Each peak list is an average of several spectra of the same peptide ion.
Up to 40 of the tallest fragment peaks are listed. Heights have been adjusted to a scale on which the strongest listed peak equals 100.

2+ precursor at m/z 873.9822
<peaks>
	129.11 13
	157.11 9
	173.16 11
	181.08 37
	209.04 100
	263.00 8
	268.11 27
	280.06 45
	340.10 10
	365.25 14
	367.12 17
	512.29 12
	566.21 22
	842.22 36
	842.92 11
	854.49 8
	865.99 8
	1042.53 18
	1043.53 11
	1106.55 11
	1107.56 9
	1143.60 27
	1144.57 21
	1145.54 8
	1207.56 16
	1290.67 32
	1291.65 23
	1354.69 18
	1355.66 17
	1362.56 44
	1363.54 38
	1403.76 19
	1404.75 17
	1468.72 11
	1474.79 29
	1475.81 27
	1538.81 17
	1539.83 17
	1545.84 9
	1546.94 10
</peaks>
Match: HAALFTSTVM(+15.99)SLLLAR [good, 90%]
Modified residues: oxidation on M10
Elemental formula: C78H131N21O22S
Calculated monoisotopic mass: 1745.9498 Da
Bond coverage: 5 of 15
Source protein: Thiamine thiazole synthase 1, chloroplastic (THI1-1, Q41738)
Protein positions: 167-182
Species: Zea mays
Order not fixed by the main ion series: H1-A2, S7-R16
Annotated peaks:
  157.11 y1-H2O
  181.08 a2
  209.04 b2
  263.00 b3-NH3
  280.06 b3
  365.25 a4
  512.29 a5
  1106.55 y10
  1107.56 y10 iso1
  1207.56 y11
  1354.69 y12
  1355.66 y12 iso1
  1538.81 y14
  1539.83 y14 iso1

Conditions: Sample: Zea mays. Fragmentation: HCD. Fragments were measured at unit resolution, so match them within 0.5 m/z.